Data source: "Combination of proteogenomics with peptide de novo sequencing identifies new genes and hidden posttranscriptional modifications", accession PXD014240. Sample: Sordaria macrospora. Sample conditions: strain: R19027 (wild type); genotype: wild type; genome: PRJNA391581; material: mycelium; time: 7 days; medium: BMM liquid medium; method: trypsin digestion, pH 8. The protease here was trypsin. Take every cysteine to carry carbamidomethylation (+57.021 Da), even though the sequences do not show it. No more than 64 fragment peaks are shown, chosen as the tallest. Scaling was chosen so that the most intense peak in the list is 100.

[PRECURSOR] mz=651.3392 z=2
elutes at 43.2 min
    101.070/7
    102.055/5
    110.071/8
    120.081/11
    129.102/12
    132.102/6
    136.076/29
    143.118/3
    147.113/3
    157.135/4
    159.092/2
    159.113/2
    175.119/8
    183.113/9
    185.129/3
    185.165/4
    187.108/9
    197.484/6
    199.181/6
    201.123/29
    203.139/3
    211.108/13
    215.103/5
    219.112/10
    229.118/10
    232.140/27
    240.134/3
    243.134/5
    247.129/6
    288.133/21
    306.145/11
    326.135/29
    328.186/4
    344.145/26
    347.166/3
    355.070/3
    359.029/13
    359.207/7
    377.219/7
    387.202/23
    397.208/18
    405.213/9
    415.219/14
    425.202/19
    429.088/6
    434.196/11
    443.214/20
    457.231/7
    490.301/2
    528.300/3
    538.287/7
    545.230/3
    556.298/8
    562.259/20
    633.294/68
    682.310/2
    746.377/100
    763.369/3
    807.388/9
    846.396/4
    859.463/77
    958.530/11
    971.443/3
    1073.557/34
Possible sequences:
1. EVDVILAQSDGR (prob. 99%)
Precursor error: +1.2 ppm
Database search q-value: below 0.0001
Termini: one end was not made by the enzyme
Labelled peaks: 175.119 (y1), 232.140 (y2), 347.166 (y3), 434.196 (y4), 562.259 (y5), 633.294 (y6), 746.377 (y7), 859.463 (y8), 958.530 (y9), 1073.557 (y10), 229.118 (b2), 344.145 (b3), 443.214 (b4), 556.298 (b5), 545.230 (y5-NH3), 211.108 (b2-H2O), 326.135 (b3-H2O), 425.202 (b4-H2O), 538.287 (b5-H2O), 102.055 (a1), 201.123 (a2), 415.219 (a4), 528.300 (a5), 157.135 (internal-LA-CO), 185.129 (internal-LA), 187.108 (internal-VD-CO), 215.103 (internal-VD), 328.186 (internal-DVI), 101.070 (immonium Q)